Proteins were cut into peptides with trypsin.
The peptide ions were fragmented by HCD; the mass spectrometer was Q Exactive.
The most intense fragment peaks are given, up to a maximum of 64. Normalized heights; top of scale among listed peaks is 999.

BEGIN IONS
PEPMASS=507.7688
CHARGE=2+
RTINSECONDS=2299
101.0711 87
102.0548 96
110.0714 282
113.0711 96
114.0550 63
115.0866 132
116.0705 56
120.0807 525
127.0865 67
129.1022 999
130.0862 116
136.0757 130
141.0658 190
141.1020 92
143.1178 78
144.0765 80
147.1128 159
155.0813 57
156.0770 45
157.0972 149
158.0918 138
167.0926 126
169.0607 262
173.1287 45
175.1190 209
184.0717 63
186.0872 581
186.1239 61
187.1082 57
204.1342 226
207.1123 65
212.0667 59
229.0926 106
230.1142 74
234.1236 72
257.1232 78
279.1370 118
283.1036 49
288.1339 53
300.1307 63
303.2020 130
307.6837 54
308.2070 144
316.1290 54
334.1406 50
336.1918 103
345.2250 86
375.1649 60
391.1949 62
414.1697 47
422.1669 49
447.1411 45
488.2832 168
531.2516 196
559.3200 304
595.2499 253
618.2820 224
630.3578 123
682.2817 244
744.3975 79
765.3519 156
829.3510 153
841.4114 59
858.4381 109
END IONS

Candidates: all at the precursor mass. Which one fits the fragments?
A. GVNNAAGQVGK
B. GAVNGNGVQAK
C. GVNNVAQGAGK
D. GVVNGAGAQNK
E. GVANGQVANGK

(A)
Totals of matched b and y ions: 9 for A, 1 for B, 6 for C, 3 for D and 5 for E.

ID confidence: 99%
What each peak is: 101.0711 imm(Q), 129.1022 a2, 130.0862 y1-NH3, 147.1128 y1, 157.0972 b2, 186.1239 y2-H2O, 187.1082 y2-NH3, 204.1342 y2, 257.1232 NAA internal, 300.1307 NNA internal, 303.2020 y3, 488.2832 y5, 559.3200 y6, 630.3578 y7, 744.3975 y8, 841.4114 y9-NH3, 858.4381 y9